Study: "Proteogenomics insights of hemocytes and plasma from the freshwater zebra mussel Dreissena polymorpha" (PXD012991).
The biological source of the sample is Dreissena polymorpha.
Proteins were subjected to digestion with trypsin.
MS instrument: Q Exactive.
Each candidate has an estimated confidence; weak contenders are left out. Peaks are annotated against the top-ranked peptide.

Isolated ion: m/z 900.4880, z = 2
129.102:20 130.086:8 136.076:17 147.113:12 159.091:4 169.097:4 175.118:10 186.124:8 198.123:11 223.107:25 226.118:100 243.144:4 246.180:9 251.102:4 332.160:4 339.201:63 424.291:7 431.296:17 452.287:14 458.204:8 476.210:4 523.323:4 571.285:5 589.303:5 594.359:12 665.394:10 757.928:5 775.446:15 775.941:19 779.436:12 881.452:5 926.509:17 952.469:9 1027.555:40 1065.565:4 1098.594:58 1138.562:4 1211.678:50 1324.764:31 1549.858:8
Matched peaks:
y1 +K	147.113
y2 +V	246.180
y3 +K[Carbamidomethyl]	431.296
y4 +Y	594.359
y5 +A	665.394
y6 +N	779.436
y7 +F	926.509
y8 +T	1027.555
y9 +A	1098.594
y10 +L	1211.678
y11 +L	1324.764
y13 +PQ	1549.858
y13++	775.446
b2 +SY	251.102
b4 +PQ	476.210
b5 +L	589.303
y1-H2O	129.102
y1-NH3	130.086
b4-H2O	458.204
b5-H2O	571.285
a2	223.107
PQ-CO internal	198.123
PQ internal	226.118
PQL internal	339.201
PQLL internal	452.287
PQLLA internal	523.323
Imm-Y	136.076
y13++ isotope	775.941
ID: SYPQLLATFNAYK[Carbamidomethyl]VK
Chance of being right: 0.90
Mods: carbamidomethylation on K13 | Molecular formula: C85H130N20O23 | Calculated mass: 1798.9618 Da | Mass error: -0.2 ppm | Measured neutral mass: 1798.961 Da | Order not fixed by the main ion series: S1-Y2, P3-Q4